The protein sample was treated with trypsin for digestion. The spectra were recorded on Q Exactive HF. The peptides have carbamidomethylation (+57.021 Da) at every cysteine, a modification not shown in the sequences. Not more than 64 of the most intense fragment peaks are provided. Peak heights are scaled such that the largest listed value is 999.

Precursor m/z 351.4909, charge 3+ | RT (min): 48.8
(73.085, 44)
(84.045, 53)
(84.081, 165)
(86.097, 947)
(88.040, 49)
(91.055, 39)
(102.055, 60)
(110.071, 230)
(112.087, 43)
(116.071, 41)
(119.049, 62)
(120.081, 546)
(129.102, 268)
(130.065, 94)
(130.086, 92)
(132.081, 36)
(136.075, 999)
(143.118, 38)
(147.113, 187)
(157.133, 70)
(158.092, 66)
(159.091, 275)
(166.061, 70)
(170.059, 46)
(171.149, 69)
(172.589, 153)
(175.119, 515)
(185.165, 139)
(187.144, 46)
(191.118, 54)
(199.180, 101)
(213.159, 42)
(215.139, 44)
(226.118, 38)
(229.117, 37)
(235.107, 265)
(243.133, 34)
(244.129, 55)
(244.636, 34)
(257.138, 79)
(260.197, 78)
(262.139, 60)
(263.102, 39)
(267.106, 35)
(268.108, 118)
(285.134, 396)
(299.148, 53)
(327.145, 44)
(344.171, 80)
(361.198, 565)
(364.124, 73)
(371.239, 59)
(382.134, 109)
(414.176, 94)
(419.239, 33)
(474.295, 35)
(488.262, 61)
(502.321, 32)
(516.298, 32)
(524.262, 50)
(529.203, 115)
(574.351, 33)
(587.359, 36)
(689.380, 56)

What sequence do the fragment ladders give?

A neutral mass of 1051.451 Da follows from the precursor at m/z 351.4909 with charge 3+.

y series from the C-terminal end, starting value H2O + H+ (19.018):
y1 175.119: +156.101 = R
y2 361.198: +186.079 = W
y3 524.262: +163.064 = Y
Remainder from the last y ion to MH+: 528.20 = residues not identified by this step

b series from the N-terminal end, starting value H+ (1.007):
b2 285.134: +284.127 = a gap that could be F + H
b3 414.176: +129.042 = E
b4 529.203: +115.027 = D
Gap from the last b ion to MH+ - H2O: 505.24 = residues not identified by this step

Putting the steps together: [284.127 Da]EDYWR. This is not a full sequence.

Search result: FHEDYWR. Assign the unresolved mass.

284.127: FH, 284.127 by calculation
Its calculated mass is 1051.451 Da, and the precursor gives 1051.451.

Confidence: 0.98
Explained peaks: [(175.119, "y1"), (361.198, "y2"), (524.262, "y3"), (285.134, "b2"), (414.176, "b3"), (529.203, "b4"), (158.092, "y1-NH3"), (344.171, "y2-NH3"), (172.589, "y2-NH3++"), (257.138, "a2"), (267.106, "HE internal"), (364.124, "HED-H2O internal"), (382.134, "HED internal"), (84.045, "imm. E-H2O"), (88.040, "imm. D"), (102.055, "imm. E"), (110.071, "imm. H"), (112.087, "imm. R-NH3"), (120.081, "imm. F"), (136.075, "imm. Y"), (159.091, "imm. W")]